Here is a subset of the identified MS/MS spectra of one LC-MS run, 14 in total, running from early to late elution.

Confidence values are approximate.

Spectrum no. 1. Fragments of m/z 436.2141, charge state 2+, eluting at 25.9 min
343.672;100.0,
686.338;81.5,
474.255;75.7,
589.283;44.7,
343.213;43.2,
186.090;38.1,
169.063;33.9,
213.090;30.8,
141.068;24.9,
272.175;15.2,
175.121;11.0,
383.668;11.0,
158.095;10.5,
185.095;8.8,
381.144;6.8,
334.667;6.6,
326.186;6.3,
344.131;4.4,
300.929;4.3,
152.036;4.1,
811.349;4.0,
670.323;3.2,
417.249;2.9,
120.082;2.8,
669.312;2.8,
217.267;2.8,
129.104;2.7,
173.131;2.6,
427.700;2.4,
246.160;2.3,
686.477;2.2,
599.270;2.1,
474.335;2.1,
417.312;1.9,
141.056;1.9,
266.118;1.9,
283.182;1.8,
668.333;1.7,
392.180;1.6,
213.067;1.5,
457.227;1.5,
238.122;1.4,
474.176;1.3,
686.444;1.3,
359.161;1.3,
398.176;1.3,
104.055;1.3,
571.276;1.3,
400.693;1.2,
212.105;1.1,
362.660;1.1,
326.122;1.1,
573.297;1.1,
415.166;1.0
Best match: ANPDMPAR
Reliability: 0.99
Other possibilities: none
Mods: none
Intensity explained: 83%
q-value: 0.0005
Annotation: 104.055 immonium M | 158.095 a(2)+ | 169.063 b(2)-NH3+ | 175.121 y(1)+ | 185.095 int PD-CO | 186.090 b(2)+ | 212.105 int NP | 213.090 int PD | 246.160 y(2)+ | 266.118 b(3)-NH3+ | 326.186 y(3)-NH3+ | 334.667 y(6)-H2O++ | 343.213 y(3)+ | 343.672 y(6)++ | 344.131 int PDM | 381.144 b(4)-NH3+ | 392.180 y(7)-NH3++ | 398.176 b(4)+ | 400.693 y(7)++ | 427.700 precursor-NH3++ | 457.227 y(4)-NH3+ | 474.255 y(4)+ | 571.276 y(5)-H2O+ | 589.283 y(5)+ | 668.333 y(6)-H2O+ | 669.312 y(6)-NH3+ | 686.338 y(6)+

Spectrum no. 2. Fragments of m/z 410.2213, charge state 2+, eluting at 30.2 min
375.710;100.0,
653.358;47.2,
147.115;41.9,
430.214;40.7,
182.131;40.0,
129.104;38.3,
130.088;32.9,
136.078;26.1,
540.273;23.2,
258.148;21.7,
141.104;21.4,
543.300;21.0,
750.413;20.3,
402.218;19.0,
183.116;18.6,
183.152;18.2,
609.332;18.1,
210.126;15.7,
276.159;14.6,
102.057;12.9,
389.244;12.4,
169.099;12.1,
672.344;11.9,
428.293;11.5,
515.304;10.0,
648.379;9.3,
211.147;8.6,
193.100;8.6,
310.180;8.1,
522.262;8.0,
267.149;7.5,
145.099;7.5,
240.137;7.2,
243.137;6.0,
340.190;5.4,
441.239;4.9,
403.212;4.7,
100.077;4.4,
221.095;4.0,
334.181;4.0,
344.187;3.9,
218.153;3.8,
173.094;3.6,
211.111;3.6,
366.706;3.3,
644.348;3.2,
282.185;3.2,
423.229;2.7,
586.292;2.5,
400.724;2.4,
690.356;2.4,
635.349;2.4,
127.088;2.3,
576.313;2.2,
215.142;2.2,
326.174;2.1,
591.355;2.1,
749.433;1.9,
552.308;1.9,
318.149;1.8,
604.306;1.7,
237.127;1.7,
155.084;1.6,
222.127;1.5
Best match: (pyro)-QVGYIEK
Reliability: 0.99
Other possibilities: none
Mods: cyclisation to pyroglutamate on the N-terminus
Intensity explained: 33%
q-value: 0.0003
Annotation: 102.057 immonium E | 129.104 y(1)-H2O+ | 130.088 y(1)-NH3+ | 136.078 immonium Y | 147.115 y(1)+ | 183.116 a(2)+ | 193.100 b(2)-H2O+ | 211.111 b(2)+ | 240.137 a(3)+ | 258.148 y(2)-H2O+ | 276.159 y(2)+ | 334.181 int GYI | 389.244 y(3)+ | 552.308 y(4)+ | 609.332 y(5)+

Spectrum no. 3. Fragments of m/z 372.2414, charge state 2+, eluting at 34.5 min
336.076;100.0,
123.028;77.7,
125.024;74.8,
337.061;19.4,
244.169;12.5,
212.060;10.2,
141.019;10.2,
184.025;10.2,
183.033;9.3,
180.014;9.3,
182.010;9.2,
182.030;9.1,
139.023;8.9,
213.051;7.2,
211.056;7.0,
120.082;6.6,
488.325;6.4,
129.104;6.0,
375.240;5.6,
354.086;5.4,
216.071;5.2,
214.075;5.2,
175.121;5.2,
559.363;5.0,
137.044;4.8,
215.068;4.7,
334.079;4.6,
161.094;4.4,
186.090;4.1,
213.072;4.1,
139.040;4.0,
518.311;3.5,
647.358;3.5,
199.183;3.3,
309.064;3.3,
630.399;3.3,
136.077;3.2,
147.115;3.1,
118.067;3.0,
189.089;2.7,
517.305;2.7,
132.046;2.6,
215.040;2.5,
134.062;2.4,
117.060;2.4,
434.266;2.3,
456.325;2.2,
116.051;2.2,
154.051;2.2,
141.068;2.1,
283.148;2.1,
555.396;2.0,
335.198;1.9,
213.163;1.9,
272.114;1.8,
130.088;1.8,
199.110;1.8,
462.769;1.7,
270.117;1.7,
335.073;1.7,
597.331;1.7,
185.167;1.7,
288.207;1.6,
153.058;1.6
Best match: TSVLVPK
Reliability: 0.90
Other possibilities: none
Mods: none
Intensity explained: 6%
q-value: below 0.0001
Annotation: 129.104 y(1)-H2O+ | 130.088 y(1)-NH3+ | 147.115 y(1)+ | 161.094 a(2)+ | 189.089 b(2)+ | 244.169 y(2)+ | 456.325 y(4)+ | 555.396 y(5)+
Probable second peptide in the scan: GGAALSIR (2+, m/z 372.73): 175.121 y(1)+ | 186.090 b(3)+ | 288.207 y(2)+ | 375.240 y(3)+ | 488.325 y(4)+ | 559.363 y(5)+ | 630.399 y(6)+

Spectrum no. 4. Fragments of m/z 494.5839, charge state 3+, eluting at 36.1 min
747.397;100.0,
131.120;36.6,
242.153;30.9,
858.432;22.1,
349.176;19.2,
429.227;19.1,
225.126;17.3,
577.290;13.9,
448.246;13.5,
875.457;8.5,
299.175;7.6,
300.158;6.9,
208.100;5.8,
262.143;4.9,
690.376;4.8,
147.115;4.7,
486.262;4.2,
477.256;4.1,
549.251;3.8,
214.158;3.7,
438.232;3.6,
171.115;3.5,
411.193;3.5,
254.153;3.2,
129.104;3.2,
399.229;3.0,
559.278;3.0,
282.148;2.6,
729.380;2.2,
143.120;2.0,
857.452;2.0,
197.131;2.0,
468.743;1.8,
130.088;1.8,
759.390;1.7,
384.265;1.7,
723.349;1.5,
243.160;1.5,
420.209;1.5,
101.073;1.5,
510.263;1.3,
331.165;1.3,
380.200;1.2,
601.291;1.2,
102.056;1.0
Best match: QSHLEQPLEMNR
Reliability: 0.90
Other possibilities: none
Mods: none
Intensity explained: 3%
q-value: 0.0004
Annotation: 101.073 a(1)+ | 102.056 immonium E | 380.200 y(6)++ | 420.209 y(3)+ | 549.251 y(4)+ | 723.349 b(6)+ | 759.390 y(6)+

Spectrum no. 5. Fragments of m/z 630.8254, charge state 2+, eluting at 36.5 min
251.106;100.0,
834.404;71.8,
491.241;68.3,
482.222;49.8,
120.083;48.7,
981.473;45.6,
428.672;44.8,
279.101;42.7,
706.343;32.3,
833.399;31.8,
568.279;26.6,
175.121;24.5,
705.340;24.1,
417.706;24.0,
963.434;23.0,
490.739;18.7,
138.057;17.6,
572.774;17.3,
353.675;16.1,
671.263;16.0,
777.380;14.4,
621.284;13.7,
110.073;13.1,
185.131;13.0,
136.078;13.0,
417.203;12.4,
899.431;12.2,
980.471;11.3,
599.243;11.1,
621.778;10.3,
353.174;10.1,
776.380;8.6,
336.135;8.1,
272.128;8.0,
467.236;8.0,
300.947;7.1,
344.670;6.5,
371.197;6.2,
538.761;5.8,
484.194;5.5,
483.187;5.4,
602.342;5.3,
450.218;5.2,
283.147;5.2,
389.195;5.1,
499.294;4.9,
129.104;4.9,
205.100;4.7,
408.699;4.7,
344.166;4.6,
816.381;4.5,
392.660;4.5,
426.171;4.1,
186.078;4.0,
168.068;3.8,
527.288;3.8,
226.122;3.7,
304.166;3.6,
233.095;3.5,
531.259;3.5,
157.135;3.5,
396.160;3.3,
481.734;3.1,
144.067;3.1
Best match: LAIPQM(ox)TEEGR
Reliability: 0.90
Other possibilities: none
Mods: oxidation on M6
Intensity explained: 13%
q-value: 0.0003
Annotation: 157.135 a(2)+ | 175.121 y(1)+ | 185.131 b(2)+ | 450.218 y(8)-CH4SO++ | 482.222 y(8)++ | 538.761 y(9)++ | 899.431 y(8)-CH4SO+ | 963.434 y(8)+
Probable second peptide in the scan: DYFGAHTYER (2+, m/z 629.79): 279.101 b(2)+ | 304.166 y(2)+ | 426.171 b(3)+ | 568.279 y(4)+ | 705.340 y(5)+ | 776.380 y(6)+ | 833.399 y(7)+ | 980.471 y(8)+

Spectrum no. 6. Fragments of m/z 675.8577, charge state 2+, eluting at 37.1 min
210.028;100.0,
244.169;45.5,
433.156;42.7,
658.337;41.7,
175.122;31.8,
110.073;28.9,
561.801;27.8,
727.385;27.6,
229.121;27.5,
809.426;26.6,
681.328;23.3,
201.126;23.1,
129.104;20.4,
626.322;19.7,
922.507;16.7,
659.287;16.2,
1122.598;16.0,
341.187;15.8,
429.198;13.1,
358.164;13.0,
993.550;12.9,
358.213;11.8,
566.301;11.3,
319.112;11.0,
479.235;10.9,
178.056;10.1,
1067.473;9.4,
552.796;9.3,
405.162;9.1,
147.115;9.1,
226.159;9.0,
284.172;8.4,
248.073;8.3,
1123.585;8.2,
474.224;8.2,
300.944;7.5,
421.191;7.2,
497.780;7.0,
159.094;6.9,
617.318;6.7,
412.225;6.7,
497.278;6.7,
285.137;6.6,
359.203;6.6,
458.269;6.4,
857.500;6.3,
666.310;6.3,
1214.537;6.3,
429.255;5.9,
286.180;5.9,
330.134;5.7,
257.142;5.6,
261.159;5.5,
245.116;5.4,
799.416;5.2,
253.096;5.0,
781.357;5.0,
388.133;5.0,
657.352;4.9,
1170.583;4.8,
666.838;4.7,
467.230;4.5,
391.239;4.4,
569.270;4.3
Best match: VEEALKDVYER
Reliability: 0.99
Other possibilities: none
Mods: none
Intensity explained: 34%
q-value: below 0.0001
Annotation: 175.122 y(1)+ | 201.126 a(2)+ | 229.121 b(2)+ | 330.134 int EEA | 358.164 b(3)+ | 429.198 b(4)+ | 467.230 y(3)+ | 497.278 y(8)++ | 497.780 y(8)++ isotope | 552.796 y(9)-H2O++ | 561.801 y(9)++ | 566.301 y(4)+ | 617.318 y(10)-H2O++ | 626.322 y(10)++ | 681.328 y(5)+ | 809.426 y(6)+ | 922.507 y(7)+ | 993.550 y(8)+ | 1122.598 y(9)+

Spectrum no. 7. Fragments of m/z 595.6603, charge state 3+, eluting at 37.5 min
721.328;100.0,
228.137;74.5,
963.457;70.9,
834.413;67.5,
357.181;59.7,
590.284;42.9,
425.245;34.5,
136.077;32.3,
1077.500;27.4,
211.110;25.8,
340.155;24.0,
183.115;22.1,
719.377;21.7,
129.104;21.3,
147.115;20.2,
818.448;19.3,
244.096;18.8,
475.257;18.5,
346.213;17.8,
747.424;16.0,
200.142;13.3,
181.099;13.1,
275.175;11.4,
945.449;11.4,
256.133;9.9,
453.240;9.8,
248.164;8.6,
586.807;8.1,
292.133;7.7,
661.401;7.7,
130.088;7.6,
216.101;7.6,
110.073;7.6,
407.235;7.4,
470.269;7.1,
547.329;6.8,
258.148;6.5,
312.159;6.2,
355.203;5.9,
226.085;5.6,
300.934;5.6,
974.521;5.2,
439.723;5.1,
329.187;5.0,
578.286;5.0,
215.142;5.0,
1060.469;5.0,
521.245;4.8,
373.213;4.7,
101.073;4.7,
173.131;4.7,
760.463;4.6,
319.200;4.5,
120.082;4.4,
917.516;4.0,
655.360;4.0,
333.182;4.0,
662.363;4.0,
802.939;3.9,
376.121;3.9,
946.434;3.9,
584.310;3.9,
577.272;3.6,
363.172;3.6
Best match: YQALHHQFVASAIATK
Reliability: 0.90
Other possibilities: none
Mods: none
Intensity explained: 16%
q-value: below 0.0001
Annotation: 101.073 immonium Q | 110.073 immonium H | 120.082 immonium F | 129.104 y(1)-H2O+ | 130.088 y(1)-NH3+ | 136.077 immonium Y | 147.115 y(1)+ | 248.164 y(2)+ | 292.133 b(2)+ | 319.200 y(3)+ | 363.172 b(3)+ | 439.723 b(7)++ | 655.360 y(12)++ | 661.401 y(7)+ | 747.424 y(14)++ | 760.463 y(8)+ | 802.939 y(15)-NH3++
Probable second peptide in the scan: LNELMDEAQK (2+, m/z 595.80): 228.137 b(2)+ | 275.175 y(2)+ | 346.213 y(3)+ | 357.181 b(3)+ | 470.269 b(4)+ | 475.257 y(4)+ | 590.284 y(5)+ | 721.328 y(6)+ | 834.413 y(7)+ | 963.457 y(8)+ | 1077.500 y(9)+

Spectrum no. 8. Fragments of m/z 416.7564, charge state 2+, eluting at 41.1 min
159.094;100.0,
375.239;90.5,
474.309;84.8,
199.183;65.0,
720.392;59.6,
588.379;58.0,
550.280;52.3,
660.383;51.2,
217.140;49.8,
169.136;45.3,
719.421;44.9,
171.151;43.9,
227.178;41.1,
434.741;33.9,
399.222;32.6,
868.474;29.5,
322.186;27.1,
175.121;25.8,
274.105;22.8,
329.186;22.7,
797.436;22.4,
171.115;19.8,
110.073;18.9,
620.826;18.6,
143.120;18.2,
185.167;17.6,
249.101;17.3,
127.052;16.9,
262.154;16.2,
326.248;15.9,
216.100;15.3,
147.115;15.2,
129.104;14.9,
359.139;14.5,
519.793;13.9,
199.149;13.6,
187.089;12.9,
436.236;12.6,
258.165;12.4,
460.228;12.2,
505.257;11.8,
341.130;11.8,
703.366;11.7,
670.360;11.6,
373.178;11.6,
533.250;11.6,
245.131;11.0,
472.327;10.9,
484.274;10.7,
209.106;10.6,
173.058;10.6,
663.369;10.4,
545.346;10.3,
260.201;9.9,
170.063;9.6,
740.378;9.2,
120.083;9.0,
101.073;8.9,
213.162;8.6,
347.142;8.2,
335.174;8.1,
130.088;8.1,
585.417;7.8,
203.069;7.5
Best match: IMSQLIK
Reliability: 0.90
Other possibilities: none
Mods: none
Intensity explained: 14%
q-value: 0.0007
Annotation: 101.073 immonium Q | 129.104 y(1)-H2O+ | 130.088 y(1)-NH3+ | 147.115 y(1)+ | 217.140 a(2)+ | 260.201 y(2)+ | 460.228 b(4)+ | 588.379 y(5)+ | 719.421 y(6)+
Probable second peptide in the scan: IIVVSDAVAHDELRK (4+, m/z 416.99): 227.178 b(2)+ | 326.248 b(3)+ | 545.346 y(4)+ | 797.436 y(6)+ | 868.474 y(7)+

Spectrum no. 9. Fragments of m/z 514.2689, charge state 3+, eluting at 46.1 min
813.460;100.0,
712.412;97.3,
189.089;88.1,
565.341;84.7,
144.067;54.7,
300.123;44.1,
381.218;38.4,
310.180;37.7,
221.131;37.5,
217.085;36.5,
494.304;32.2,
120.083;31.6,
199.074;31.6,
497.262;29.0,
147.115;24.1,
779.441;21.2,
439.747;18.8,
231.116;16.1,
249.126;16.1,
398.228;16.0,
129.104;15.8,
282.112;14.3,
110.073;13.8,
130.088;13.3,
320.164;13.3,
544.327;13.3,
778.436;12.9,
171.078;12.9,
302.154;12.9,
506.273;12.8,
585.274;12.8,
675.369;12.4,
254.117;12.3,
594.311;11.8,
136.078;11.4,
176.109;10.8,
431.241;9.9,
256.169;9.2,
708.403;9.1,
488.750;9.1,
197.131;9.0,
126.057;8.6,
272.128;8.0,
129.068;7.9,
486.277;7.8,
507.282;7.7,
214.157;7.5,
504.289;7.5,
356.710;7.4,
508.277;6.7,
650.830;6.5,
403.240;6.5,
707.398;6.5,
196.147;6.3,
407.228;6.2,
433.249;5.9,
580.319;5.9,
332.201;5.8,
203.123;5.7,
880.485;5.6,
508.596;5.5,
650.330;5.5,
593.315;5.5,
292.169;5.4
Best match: QIIQDMHMLAQGR
Reliability: 0.90
Other possibilities: none
Mods: none
Intensity explained: 7%
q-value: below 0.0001
Protein's organism: Leuconostoc gelidum
Annotation: 110.073 immonium H | 214.157 a(2)+ | 431.241 y(4)+ | 508.596 precursor-NH3+++ | 544.327 y(5)+ | 580.319 b(5)-H2O+ | 585.274 y(10)-NH3++ | 650.330 y(11)++ | 650.830 y(11)++ isotope | 675.369 y(6)+

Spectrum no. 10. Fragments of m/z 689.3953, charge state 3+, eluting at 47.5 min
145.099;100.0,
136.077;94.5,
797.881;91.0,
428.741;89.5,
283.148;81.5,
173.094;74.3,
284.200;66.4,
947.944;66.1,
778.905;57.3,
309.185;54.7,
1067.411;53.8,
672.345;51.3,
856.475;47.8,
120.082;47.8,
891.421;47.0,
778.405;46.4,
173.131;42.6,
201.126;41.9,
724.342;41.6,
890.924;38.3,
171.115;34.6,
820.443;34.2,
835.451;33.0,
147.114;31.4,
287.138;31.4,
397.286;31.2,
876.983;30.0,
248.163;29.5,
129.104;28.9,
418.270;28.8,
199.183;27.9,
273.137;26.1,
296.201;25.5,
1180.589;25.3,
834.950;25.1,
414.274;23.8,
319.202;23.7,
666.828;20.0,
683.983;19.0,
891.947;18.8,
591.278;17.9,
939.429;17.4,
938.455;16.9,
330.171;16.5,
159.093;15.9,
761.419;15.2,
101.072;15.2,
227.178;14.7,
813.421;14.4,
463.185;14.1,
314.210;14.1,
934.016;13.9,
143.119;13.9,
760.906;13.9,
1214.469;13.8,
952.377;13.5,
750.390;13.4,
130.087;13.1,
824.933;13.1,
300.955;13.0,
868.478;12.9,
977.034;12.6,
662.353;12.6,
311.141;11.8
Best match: LSIIANQIHHAPDLEPLGK
Reliability: 0.90
Other possibilities: none
Mods: none
Intensity explained: 15%
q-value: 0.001
Protein's organism: Leuconostoc gelidum
Annotation: 101.072 immonium Q | 129.104 y(1)-H2O+ | 130.087 y(1)-NH3+ | 147.114 y(1)+ | 173.131 a(2)+ | 201.126 b(2)+ | 296.201 b(3)-H2O+ | 314.210 b(3)+ | 414.274 y(4)+ | 820.443 y(15)++ | 868.478 y(8)+ | 876.983 y(16)++ | 977.034 y(18)++

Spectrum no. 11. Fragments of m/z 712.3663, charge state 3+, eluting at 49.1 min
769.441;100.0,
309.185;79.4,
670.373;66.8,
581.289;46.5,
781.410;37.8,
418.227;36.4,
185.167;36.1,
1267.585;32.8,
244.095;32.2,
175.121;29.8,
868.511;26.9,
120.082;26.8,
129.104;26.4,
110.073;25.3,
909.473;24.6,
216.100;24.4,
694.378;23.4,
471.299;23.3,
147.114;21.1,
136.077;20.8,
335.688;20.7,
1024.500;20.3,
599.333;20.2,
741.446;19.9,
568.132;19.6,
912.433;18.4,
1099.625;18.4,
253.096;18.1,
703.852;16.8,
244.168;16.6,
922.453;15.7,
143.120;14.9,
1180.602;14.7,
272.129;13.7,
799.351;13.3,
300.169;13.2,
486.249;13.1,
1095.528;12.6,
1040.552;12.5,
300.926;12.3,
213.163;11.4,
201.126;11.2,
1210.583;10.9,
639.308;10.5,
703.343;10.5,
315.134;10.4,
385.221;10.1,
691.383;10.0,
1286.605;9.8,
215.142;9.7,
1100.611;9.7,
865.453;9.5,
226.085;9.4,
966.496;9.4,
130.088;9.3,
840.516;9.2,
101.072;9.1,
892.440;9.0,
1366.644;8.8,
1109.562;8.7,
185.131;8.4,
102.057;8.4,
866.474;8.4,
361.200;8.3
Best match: RSQNLAVVGDADQSIYGWR
Reliability: 0.99
Other possibilities: none
Mods: none
Intensity explained: 57%
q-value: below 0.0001
Annotation: 101.072 immonium Q | 136.077 immonium Y | 175.121 y(1)+ | 185.131 int LA | 201.126 int SI | 216.100 int SQ | 244.095 int DQ | 272.129 int VGD | 300.169 b(5)++ | 315.134 int ADQ | 335.688 b(6)++ | 361.200 y(2)+ | 385.221 b(7)++ | 418.227 y(3)+ | 486.249 b(4)+ | 581.289 y(4)+ | 599.333 b(5)+ | 670.373 b(6)+ | 694.378 y(5)+ | 741.446 a(7)+ | 769.441 b(7)+ | 781.410 y(6)+ | 840.516 a(8)+ | 868.511 b(8)+ | 892.440 y(7)-NH3+ | 909.473 y(7)+ | 1024.500 y(8)+ | 1040.552 b(10)+ | 1095.528 y(9)+ | 1210.583 y(10)+ | 1267.585 y(11)+ | 1366.644 y(12)+

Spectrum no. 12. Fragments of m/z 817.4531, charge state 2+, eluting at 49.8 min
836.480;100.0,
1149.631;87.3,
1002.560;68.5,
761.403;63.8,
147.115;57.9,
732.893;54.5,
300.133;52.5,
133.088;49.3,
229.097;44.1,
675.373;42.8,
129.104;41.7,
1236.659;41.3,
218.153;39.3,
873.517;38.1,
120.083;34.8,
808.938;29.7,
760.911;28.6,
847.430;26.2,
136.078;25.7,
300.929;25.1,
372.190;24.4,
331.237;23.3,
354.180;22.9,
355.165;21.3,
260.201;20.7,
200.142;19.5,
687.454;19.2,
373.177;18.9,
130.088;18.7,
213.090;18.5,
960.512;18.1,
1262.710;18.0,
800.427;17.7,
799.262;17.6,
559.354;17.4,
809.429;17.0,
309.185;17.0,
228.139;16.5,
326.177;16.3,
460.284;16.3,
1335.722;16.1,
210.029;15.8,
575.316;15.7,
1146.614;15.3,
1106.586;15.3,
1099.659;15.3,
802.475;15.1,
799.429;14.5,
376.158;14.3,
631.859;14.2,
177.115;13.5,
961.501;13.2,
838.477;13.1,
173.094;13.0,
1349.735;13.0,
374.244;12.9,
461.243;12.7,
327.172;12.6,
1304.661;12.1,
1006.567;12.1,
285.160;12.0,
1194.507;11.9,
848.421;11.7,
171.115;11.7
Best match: IGNSLFEADKVELAK
Reliability: 0.99
Other possibilities: none
Mods: none
Intensity explained: 50%
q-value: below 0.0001
Annotation: 120.083 immonium F | 129.104 y(1)-H2O+ | 130.088 y(1)-NH3+ | 147.115 y(1)+ | 171.115 b(2)+ | 200.142 y(2)-H2O+ | 218.153 y(2)+ | 285.160 b(3)+ | 331.237 y(3)+ | 354.180 b(4)-H2O+ | 355.165 b(4)-NH3+ | 372.190 b(4)+ | 460.284 y(4)+ | 461.243 int LFEA | 559.354 y(5)+ | 575.316 y(10)++ | 631.859 y(11)++ | 675.373 y(12)++ | 687.454 y(6)+ | 760.911 y(14)++ | 761.403 b(7)+ | 802.475 y(7)+ | 808.938 precursor-NH3++ | 873.517 y(8)+ | 1002.560 y(9)+ | 1149.631 y(10)+ | 1262.710 y(11)+ | 1349.735 y(12)+
Probable second peptide in the scan: LPDYSVITADNADIK (2+, m/z 817.93): 260.201 y(2)+ | 326.177 b(3)+ | 847.430 y(8)+ | 960.512 b(9)+ | 1146.614 y(11)+

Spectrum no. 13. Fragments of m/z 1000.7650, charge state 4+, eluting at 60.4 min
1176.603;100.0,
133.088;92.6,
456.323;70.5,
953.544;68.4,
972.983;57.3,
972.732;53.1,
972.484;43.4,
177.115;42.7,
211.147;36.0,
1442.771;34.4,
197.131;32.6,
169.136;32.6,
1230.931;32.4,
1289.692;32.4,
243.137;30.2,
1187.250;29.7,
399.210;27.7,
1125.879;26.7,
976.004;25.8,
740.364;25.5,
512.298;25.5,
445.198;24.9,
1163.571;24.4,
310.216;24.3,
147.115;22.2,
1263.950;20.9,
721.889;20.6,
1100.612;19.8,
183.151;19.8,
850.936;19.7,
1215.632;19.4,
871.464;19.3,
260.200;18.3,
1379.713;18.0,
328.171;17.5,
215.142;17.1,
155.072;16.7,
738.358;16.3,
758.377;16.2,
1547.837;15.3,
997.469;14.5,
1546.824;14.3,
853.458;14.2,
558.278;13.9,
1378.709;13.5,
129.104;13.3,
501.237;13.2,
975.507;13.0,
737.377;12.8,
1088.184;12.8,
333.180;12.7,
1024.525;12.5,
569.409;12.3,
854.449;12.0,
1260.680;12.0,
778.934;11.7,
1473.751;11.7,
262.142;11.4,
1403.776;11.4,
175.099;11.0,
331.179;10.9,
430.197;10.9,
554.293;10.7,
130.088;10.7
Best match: IPVMAIDITNFRDDVLNQEDNLGLNEEEKNNIADK
Reliability: 0.90
Other possibilities: none
Mods: none
Intensity explained: 37%
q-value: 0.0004
Protein's organism: Leuconostoc gelidum
Annotation: 129.104 y(1)-H2O+ | 130.088 y(1)-NH3+ | 147.115 y(1)+ | 183.151 a(2)+ | 211.147 b(2)+ | 262.142 y(2)+ | 310.216 b(3)+ | 328.171 int PVM | 333.180 y(3)+ | 399.210 int PVMA | 501.237 int EEKN | 512.298 b(5)+ | 737.377 y(13)++ | 850.936 b(15)++ | 972.484 y(34)++++ | 972.732 y(34)++++ isotope | 972.983 y(17)++ | 1125.879 y(29)+++ | 1163.571 y(30)+++ | 1187.250 y(31)+++ | 1215.632 b(11)+ | 1230.931 y(32)+++ | 1263.950 y(33)+++ | 1473.751 y(13)+

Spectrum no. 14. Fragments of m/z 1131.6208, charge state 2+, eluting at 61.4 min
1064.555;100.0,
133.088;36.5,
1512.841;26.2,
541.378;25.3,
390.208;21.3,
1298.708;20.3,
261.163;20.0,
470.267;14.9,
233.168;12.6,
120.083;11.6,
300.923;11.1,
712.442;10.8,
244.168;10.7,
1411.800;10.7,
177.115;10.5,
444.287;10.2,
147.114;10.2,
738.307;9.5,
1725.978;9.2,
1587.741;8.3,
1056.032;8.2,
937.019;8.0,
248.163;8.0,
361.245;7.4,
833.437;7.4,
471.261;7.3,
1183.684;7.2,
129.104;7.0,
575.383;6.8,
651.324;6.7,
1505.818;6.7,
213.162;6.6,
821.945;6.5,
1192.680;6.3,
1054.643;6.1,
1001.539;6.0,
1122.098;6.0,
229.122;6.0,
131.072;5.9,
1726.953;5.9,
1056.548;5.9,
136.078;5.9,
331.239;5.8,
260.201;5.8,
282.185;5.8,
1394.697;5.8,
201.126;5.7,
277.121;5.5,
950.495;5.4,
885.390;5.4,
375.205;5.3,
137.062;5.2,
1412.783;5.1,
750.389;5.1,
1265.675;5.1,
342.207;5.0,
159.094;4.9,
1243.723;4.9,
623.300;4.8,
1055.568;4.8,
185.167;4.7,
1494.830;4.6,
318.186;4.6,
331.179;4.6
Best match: IFEFGGVTIDETQLHTLLTK
Reliability: 0.99
Other possibilities: none
Mods: none
Intensity explained: 36%
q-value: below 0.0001
Annotation: 120.083 immonium F | 129.104 y(1)-H2O+ | 147.114 y(1)+ | 233.168 a(2)+ | 248.163 y(2)+ | 261.163 b(2)+ | 361.245 y(3)+ | 390.208 b(3)+ | 575.383 y(5)+ | 651.324 b(6)+ | 712.442 y(6)+ | 750.389 b(7)+ | 833.437 b(8)-H2O+ | 937.019 y(17)++ | 1001.539 y(18)++ | 1054.643 y(9)+ | 1183.684 y(10)+ | 1298.708 y(11)+ | 1411.800 y(12)+ | 1494.830 y(13)-H2O+ | 1512.841 y(13)+ | 1725.978 y(16)+

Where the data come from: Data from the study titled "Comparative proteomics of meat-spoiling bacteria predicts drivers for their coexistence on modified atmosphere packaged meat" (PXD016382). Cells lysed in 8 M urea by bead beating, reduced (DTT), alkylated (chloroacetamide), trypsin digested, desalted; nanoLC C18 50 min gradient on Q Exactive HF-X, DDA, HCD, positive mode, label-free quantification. The digesting enzyme was trypsin. Acquired on Q Exactive HF-X with HCD.